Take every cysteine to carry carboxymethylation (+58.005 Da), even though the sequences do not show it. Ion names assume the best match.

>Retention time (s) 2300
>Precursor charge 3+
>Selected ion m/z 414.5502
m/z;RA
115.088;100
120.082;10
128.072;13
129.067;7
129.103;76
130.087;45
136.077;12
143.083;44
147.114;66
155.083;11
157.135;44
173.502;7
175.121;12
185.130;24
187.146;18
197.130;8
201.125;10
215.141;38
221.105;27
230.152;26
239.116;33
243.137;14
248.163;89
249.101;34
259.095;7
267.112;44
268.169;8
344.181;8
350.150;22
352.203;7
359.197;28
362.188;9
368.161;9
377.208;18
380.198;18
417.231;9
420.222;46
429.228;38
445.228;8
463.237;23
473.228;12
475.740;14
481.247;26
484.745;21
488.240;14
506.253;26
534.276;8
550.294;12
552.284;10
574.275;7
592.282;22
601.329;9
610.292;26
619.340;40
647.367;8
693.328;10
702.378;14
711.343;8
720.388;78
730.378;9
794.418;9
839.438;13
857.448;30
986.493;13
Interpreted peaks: 147.114 = y1, 248.163 = y2, 377.208 = y3, 506.253 = y4, 619.340 = y5, 720.388 = y6, 857.448 = y7, 429.228 = y7^2+, 986.493 = y8, 550.294 = y9^2+, 143.083 = b2, 129.103 = y1-H2O, 130.087 = y1-NH3, 230.152 = y2-H2O, 359.197 = y3-H2O, 488.240 = y4-H2O, 601.329 = y5-H2O, 702.378 = y6-H2O, 839.438 = y7-H2O, 420.222 = y7-H2O^2+, 484.745 = y8-H2O^2+, 115.088 = a2, 157.135 = int AL-CO, 185.130 = int AL, 187.146 = int TL-CO, 197.130 = int TL-H2O, 215.141 = int TL, 221.105 = int HT-H2O, 239.116 = int HT, 243.137 = int LE, 249.101 = int EH-H2O, 259.095 = int EE, 267.112 = int EH, 350.150 = int EHT-H2O, 352.203 = int HTL, 362.188 = int LEH-H2O, 368.161 = int EHT, 380.198 = int LEH, 473.228 = int TLEE, 481.247 = int LEHT
Putative IDs:
  AALEHTLEETK - 0.99
Modifications: none; Formula: C53H88N14O20; Theoretical neutral mass: 1240.6299 Da; Intensity explained: 82%; Cleavages seen: 9 of 10; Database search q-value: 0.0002; Observed mass: 1240.629 Da

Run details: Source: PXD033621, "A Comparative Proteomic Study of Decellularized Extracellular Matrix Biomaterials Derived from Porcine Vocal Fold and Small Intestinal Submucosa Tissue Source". The sample was sourced from Sus scrofa. Experimental condition: material: small intestinal submucosa; treatment: decellularized (commercial). The proteins had been digested by trypsin. MS used: Orbitrap Fusion.